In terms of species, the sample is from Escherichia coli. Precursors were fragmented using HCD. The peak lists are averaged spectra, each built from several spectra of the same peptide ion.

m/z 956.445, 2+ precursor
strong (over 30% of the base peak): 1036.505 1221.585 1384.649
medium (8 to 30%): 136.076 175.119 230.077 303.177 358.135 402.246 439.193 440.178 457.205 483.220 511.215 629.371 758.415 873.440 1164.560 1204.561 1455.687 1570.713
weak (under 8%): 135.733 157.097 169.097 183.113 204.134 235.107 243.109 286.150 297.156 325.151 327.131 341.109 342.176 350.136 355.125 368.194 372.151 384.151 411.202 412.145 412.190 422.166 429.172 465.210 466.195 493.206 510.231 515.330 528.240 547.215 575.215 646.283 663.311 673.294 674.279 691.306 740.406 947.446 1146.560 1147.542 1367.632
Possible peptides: {"VGANDAYGQYDENLVQR": "confident"}
Chemical formula: C81H122N24O30
Calculated mass: 1910.8759 Da
Annotation:
136.076  Imm-Y
157.097  b(2)
175.119  y(1)
230.077  internal-ND
235.107  internal-AY
243.109  internal-GAN
286.150  y(2)-NH3
303.177  y(2)
325.151  b(4)-NH3
342.176  b(4)
350.136  internal-DAY
358.135  internal-GAND
372.151  internal-ANDA
402.246  y(3)
439.193  b(5)-H2O
440.178  b(5)-NH3
457.205  b(5)
510.231  b(6)-H2O
511.215  b(6)-NH3
515.330  y(4)
528.240  b(6)
629.371  y(5)
663.311  a(7)
673.294  b(7)-H2O
674.279  b(7)-NH3
691.306  b(7)
740.406  y(6)-H2O
758.415  y(6)
873.440  y(7)
947.446  parent-H2O++
1036.505  y(8)
1146.560  y(9)-H2O
1147.542  y(9)-NH3
1164.560  y(9)
1204.561  y(10)-NH3
1221.585  y(10)
1367.632  y(11)-NH3
1384.649  y(11)
1455.687  y(12)
1570.713  y(13)